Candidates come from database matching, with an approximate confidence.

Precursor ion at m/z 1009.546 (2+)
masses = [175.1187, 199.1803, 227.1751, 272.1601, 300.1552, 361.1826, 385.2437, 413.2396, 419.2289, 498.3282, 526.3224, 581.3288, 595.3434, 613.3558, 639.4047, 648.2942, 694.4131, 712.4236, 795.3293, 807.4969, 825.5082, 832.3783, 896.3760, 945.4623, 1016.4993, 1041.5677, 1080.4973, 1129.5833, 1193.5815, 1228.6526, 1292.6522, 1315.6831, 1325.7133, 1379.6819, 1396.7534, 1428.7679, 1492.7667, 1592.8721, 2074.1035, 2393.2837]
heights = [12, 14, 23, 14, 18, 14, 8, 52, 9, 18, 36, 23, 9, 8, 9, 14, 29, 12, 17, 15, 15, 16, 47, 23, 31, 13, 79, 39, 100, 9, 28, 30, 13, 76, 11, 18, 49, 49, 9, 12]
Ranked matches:
- LLADILSVLALTM(+15.99)SAEGER (prob. 99%)
Mods: oxidation on M13
Monoisotopic mass: 2017.0765 Da
Share of listed intensity explained: 79%
Cleavages seen: 12 of 18
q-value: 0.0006
Order taken from the database: A3-D4, A10-L11, S14-E16, G17-E18
Peak assignments: 175.12 y1, 199.18 a2, 227.18 b2, 300.16 internal-LAD, 361.18 y3, 385.24 a4, 413.24 b4, 498.33 a5, 526.32 b5, 639.40 b6, 648.29 y6, 795.33 y7, 807.50 b8-H2O, 825.51 b8, 832.38 y8-CH4SO, 896.38 y8, 945.46 y9-CH4SO, 1016.50 y10-CH4SO, 1080.50 y10, 1129.58 y11-CH4SO, 1193.58 y11, 1228.65 y12-CH4SO, 1292.65 y12, 1315.68 y13-CH4SO, 1379.68 y13, 1428.77 y14-CH4SO, 1492.77 y14

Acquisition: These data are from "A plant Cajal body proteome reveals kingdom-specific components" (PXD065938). organism=Nicotiana benthamiana. The digestion used trypsin. The peak lists were processed by MaxQuant, which moves fragments of known charge to their 1+ m/z.